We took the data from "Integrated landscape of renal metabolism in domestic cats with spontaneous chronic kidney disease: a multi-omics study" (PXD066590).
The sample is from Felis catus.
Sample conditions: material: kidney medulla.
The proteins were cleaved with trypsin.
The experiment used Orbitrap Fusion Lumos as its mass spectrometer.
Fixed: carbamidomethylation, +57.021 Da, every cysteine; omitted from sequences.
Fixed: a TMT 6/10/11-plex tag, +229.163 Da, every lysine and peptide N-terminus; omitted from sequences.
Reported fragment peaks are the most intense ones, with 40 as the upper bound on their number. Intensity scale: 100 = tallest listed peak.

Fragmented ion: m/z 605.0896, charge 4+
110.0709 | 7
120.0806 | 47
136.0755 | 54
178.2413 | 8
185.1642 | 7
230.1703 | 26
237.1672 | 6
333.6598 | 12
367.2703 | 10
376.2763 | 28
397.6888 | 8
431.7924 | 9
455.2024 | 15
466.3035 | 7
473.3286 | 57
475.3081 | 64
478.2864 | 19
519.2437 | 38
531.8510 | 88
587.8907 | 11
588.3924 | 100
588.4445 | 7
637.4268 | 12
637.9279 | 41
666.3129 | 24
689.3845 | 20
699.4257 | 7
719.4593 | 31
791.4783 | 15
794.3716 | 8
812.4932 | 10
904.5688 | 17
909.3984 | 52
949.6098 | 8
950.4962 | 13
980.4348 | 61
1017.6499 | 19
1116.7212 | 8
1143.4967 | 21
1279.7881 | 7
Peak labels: 376.2763 (y1), 367.2703 (y2++), 431.7924 (y3++), 949.6098 (y4), 475.3081 (y4++), 531.8510 (y5++), 588.3924 (y6++), 637.9279 (y7++), 719.4593 (y8++), 812.4932 (y10++), 519.2437 (b2), 666.3129 (b3), 794.3716 (b4), 909.3984 (b5), 980.4348 (b6), 1143.4967 (b7), 466.3035 (y4-H2O++), 120.0806 (imm. F), 136.0755 (imm. Y), 230.1703 (intact tag)
Peptide candidates:
1) CEFQDAYVLLSEKK: confident
PTMs: only the fixed ones
Molecular formula: C101[13C]12H180N21[15N]3O31S
Share of listed intensity explained: 73%
Bond coverage: 12 of 13
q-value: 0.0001
Protein's organism: Felis catus
Precursor neutral mass: 2416.329 Da